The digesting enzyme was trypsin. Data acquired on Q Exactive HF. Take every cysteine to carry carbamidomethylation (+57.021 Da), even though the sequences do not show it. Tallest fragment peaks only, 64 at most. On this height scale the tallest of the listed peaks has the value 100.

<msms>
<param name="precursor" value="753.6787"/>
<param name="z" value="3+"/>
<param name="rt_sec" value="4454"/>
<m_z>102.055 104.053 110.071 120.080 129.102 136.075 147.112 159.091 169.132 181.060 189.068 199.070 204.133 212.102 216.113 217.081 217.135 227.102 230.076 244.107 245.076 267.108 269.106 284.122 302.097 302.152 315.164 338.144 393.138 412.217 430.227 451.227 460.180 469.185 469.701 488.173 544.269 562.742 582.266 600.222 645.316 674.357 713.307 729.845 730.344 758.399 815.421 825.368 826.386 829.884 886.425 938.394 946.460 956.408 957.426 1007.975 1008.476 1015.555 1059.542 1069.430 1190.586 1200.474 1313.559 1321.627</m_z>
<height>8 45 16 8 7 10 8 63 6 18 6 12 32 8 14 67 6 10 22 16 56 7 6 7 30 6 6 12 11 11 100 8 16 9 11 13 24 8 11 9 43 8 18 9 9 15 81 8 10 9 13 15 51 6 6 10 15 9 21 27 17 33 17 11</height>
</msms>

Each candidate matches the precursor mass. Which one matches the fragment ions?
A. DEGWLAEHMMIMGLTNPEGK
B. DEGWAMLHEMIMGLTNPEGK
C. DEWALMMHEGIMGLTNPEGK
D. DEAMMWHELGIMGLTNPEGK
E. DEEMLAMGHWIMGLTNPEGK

Answer: A
The number of matched b and y ions is 23 for A, 18 for B, 13 for C, 13 for D and 13 for E.

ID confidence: secure
Identified fragments: 147.112 is y1+ | 204.133 is y2+ | 430.227 is y4+ | 544.269 is y5+ | 645.316 is y6+ | 758.399 is y7+ | 815.421 is y8+ | 946.460 is y9+ | 1059.542 is y10+ | 1190.586 is y11+ | 1321.627 is y12+ | 729.845 is y13++ | 829.884 is y15++ | 886.425 is y16++ | 1007.975 is y18++ | 245.076 is b2+ | 302.097 is b3+ | 488.173 is b4+ | 938.394 is b8+ | 469.701 is b8++ | 1069.430 is b9+ | 1200.474 is b10+ | 1313.559 is b11+ | 129.102 is y1-H2O+ | 315.164 is y3-H2O+ | 412.217 is y4-H2O+ | 217.081 is a2+ | 460.180 is a4+ | 189.068 is internal MG | 212.102 is internal NP | 216.113 is internal GW-CO | 227.102 is internal PE | 244.107 is internal GW | 267.108 is internal EH | 269.106 is internal HM | 284.122 is internal PEG | 302.152 is internal IMG | 338.144 is internal AEH | 451.227 is internal LAEH | 469.185 is internal AEHM | 102.055 is immonium E | 104.053 is immonium M | 110.071 is immonium H | 159.091 is immonium W | 730.344 is y13++ iso1 | 1008.476 is y18++ iso1